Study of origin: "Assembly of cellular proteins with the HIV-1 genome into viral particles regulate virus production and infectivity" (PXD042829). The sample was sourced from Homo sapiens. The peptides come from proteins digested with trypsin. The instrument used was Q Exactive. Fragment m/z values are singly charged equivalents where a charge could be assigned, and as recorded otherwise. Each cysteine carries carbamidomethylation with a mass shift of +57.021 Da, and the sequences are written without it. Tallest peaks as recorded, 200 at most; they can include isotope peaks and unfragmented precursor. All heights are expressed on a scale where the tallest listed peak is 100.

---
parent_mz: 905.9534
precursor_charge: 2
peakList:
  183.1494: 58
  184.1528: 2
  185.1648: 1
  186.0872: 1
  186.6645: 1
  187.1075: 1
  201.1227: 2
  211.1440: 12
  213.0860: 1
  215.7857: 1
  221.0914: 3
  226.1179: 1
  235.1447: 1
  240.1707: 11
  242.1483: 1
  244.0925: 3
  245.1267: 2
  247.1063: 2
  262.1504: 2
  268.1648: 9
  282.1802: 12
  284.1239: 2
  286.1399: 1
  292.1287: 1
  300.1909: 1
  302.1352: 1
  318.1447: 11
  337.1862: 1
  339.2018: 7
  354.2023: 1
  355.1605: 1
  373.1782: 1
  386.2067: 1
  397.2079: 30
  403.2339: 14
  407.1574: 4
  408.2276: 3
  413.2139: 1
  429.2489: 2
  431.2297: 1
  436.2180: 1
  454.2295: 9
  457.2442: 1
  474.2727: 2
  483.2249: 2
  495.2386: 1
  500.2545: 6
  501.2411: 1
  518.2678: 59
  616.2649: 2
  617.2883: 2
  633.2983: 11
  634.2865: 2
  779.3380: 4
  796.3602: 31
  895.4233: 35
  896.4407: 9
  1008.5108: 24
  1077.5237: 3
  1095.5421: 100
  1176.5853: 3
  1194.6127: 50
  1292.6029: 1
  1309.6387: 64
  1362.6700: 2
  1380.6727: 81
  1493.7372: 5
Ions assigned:
183.15 PI-28 internal
184.15 PI-28 internal M+1
187.11 VS internal
201.12 SI internal
211.14 PI internal
221.09 b(2)
244.09 DQ internal
245.13 y(2)-17
262.15 y(2)
268.16 GPI internal
282.18 PIA internal
284.12 DVS-18 internal
286.14 ADV internal
300.19 VSI internal
302.14 DVS internal
318.14 b(3)
339.20 GPIA internal
373.18 y(3)-17
397.21 PIAD internal
403.23 a(4)
407.16 YDQ internal
413.21 b(4)-18
431.23 b(4)
500.25 y(4)-18
501.24 y(4)-17
518.27 y(4)
616.26 y(5)-17
617.29 b(6)
633.30 y(5)
779.34 y(6)-17
796.36 y(6)
895.42 y(7)
1008.51 y(8)
1077.52 y(9)-18
1095.54 y(9)
1194.61 y(10)
1292.60 y(11)-17
1309.64 y(11)
1362.67 y(12)-18
1380.67 y(12)
First choice: YGPIADVSIVYDQQSR
Confidence in the match: very strong
Could also be: nothing close
Modifications: none | Molecular formula: C80H123N21O27 | Intensity explained: 91% | Cleavages seen: 12 of 15 | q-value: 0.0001 | From protein: Transformer-2 protein homolog beta (TRA2B, P62995) | Taxon: Homo sapiens | Stretches of unproven order: Y1-G2, S15-R16